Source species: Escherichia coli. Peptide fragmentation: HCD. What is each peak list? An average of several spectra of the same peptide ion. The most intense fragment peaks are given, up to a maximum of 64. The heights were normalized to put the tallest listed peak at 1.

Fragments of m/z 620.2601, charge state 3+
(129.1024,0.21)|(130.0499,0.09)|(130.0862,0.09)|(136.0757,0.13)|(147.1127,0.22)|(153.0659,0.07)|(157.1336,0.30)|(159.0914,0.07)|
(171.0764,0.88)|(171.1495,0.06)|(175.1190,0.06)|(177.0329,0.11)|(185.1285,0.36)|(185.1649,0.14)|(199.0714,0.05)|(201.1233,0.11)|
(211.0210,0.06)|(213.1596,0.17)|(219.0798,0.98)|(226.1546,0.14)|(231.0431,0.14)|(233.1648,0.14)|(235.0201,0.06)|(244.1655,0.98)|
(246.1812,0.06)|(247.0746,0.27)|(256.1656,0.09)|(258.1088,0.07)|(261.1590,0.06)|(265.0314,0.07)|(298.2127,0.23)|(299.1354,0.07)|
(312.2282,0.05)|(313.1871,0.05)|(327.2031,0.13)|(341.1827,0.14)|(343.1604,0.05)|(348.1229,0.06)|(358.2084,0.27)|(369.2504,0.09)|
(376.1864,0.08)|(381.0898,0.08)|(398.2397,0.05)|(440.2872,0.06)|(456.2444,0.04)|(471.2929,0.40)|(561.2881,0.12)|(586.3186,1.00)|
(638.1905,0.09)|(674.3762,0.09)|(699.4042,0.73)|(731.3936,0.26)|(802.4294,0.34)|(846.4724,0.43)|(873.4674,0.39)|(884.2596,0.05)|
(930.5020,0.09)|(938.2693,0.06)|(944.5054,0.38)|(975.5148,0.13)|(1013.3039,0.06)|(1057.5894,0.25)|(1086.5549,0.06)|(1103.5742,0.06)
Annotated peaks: 129.1024 = y_1-H2O; 130.0862 = y_1-NH3; 147.1127 = y_1; 219.0798 = a_2; 226.1546 = y_2-H2O; 233.1648 = int(FI-CO); 244.1655 = y_2; 247.0746 = b_2; 258.1088 = int(QE); 261.1590 = int(FI); 341.1827 = y_3-NH3; 343.1604 = int(DLN); 348.1229 = b_3; 358.2084 = y_3; 376.1864 = int(FID); 456.2444 = int(IDLN); 471.2929 = y_4; 586.3186 = y_5; 638.1905 = int(TC[Glutathione]Q); 699.4042 = y_6; 846.4724 = y_7; 884.2596 = b_5; 975.5148 = y_8; 1013.3039 = b_6; 1086.5549 = y_9-NH3; 1103.5742 = y_9
Interpretation: DMTC[Glutathione]QEFIDLNPK
Posterior probability: 0.99
Theoretical neutral mass: 1857.7583 Da; Intensity explained: 54%; Bond coverage: 11 of 12; Protein: Acid stress chaperone HdeB (hdeB, P0AET2); Residues: 36-48